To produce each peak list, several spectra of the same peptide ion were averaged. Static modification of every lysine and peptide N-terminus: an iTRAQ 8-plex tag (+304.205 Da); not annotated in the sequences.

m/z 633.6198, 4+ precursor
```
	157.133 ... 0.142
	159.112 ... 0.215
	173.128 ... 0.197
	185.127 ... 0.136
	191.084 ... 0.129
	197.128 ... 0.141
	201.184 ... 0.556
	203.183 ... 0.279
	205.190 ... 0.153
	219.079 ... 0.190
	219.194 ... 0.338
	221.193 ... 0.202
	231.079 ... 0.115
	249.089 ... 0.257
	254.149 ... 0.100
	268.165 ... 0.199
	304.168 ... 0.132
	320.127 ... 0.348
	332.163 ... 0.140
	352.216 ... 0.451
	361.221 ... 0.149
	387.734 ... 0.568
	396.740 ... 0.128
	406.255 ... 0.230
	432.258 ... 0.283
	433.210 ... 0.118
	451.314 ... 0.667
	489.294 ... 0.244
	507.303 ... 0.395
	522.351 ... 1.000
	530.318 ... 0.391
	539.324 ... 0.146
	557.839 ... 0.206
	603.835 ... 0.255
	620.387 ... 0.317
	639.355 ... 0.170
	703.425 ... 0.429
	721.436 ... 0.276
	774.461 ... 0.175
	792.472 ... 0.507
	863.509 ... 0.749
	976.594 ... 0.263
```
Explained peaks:
- 451.314: y(1)+ +K
- 522.351: y(2)+ +A
- 406.255: b(1)+ +T
- 507.303: b(2)+ +T
- 620.387: b(3)+ +L
- 721.436: b(4)+ +T
- 792.472: b(5)+ +A
- 863.509: b(6)+ +A
- 976.594: b(7)+ +L
- 489.294: b(2)-H2O+
- 703.425: b(4)-H2O+
- 774.461: b(5)-H2O+
- 157.133: internal AL-CO
- 185.127: internal AL
- 191.084: internal M(ox)A-CO
- 219.079: internal M(ox)A
- 231.079: internal TM(ox)-H2O
- 249.089: internal TM(ox)
- 320.127: internal TM(ox)A
- 332.163: internal M(ox)AL
- 433.210: internal ALTM(ox)
Proposed sequence: TTLTAALTM(ox)ALASIGSSVAK (fairly high)
Monoisotopic mass: 2530.4501 Da | Matched intensity: 56% | Backbone bonds with an ion: 9 of 19 | Organism: Arabidopsis thaliana | Order not fixed by the main ion series: T8-V18

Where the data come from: The sample was taken from Arabidopsis thaliana. Fragmentation = HCD.